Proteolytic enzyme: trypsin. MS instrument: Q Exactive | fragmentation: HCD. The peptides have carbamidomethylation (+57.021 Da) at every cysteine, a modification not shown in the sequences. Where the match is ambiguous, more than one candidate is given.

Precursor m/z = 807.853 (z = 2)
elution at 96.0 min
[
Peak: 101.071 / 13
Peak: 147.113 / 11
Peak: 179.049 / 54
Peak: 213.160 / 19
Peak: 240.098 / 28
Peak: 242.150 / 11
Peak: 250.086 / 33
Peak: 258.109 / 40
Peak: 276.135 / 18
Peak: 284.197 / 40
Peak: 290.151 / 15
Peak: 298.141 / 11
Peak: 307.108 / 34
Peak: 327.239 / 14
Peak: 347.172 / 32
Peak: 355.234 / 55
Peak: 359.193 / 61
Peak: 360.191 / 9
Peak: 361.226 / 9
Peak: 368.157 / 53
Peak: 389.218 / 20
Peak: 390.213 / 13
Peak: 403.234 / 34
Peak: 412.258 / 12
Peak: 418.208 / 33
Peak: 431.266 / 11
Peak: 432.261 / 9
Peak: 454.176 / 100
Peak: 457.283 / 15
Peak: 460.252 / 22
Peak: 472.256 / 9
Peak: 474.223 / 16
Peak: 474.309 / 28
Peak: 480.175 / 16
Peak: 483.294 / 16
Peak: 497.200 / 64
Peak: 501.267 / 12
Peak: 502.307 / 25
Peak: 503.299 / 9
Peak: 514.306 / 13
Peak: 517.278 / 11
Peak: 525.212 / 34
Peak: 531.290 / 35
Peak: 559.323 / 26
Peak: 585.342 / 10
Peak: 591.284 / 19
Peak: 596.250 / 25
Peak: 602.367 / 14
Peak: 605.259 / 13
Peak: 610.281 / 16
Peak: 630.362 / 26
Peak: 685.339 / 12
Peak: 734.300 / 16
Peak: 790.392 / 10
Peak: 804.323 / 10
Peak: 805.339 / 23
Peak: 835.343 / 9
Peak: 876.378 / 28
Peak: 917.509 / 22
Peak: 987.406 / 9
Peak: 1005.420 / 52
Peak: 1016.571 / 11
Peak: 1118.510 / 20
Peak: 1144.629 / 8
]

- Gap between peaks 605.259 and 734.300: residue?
  Taking the difference yields 129.041, in agreement with glutamate (E), residue mass 129.043.

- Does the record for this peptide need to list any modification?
  Yes, this peptide carries cyclisation to pyroglutamate on the N-terminus.

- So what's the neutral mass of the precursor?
  It comes to 1613.691 Da, via (m/z − 1.00728) × 2.

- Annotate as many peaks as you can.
  147.113 = y1 +K, 359.193 = y3 +PD, 474.223 = y4 +D, 605.259 = y5 +M, 734.300 = y6 +E, 805.339 = y7 +A, 876.378 = y8 +A, 1005.420 = y9 +E, 1118.510 = y10 +I, 240.098 = b2 +[Gln->pyro-Glu]-QQ, 368.157 = b3 +Q, 497.200 = b4 +E, 610.281 = b5 +I, 987.406 = y9-H2O, 480.175 = b4-NH3, 101.071 = immonium Q

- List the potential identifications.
  [Gln->pyro-Glu]-QQQEIEAAEMDPDK 0.99

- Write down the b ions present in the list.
  b2, b3, b4 and b5.

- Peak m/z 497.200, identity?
  At m/z 497.200: b4, corresponding to the first 4 residues (QQQE), charge 1+.

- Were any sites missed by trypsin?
  Zero missed sites.

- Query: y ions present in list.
  y1, y3, y4, y5, y6, y7, y8, y9 and y10.